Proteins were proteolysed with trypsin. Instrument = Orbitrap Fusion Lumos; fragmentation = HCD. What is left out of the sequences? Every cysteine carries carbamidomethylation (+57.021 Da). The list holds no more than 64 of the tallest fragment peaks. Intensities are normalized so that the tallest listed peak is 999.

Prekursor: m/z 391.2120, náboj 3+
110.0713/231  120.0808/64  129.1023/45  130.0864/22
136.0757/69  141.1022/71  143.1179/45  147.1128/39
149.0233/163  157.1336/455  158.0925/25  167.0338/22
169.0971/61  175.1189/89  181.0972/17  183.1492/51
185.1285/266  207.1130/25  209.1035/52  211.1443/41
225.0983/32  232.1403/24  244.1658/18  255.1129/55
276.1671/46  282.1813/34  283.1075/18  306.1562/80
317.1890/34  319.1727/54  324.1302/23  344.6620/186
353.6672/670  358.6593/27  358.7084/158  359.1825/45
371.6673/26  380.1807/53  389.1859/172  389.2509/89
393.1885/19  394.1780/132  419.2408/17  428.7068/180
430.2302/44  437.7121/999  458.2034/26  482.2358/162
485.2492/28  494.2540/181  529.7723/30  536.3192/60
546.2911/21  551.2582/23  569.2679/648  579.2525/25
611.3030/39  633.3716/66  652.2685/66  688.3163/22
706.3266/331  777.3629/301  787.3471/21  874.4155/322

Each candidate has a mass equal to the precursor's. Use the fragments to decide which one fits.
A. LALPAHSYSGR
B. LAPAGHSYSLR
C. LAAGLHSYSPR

Best fit: A

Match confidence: 99%
Peak labels: {"immonium H": 110.0713, "immonium Y": 136.0757, "PA-CO internal": 141.1022, "a2": 157.1336, "y1-NH3": 158.0925, "PA internal": 169.0971, "y1": 175.1189, "LP-CO internal": 183.1492, "b2": 185.1285, "AH internal": 209.1035, "LP internal": 211.1443, "HS internal": 225.0983, "y2": 232.1403, "ALP internal": 282.1813, "PAH internal": 306.1562, "y3": 319.1727, "y6-H2O++": 344.6620, "y6++": 353.6672, "y7-H2O++": 380.1807, "y7++": 389.1859, "PAHS internal": 393.1885, "LPAH internal": 419.2408, "y8-H2O++": 428.7068, "y8++": 437.7121, "y4": 482.2358, "y9-H2O++": 485.2492, "y9++": 494.2540, "y10++": 529.7723, "y5-H2O": 551.2582, "y5": 569.2679, "y6-H2O": 688.3163, "y6": 706.3266, "y7": 777.3629, "y8": 874.4155}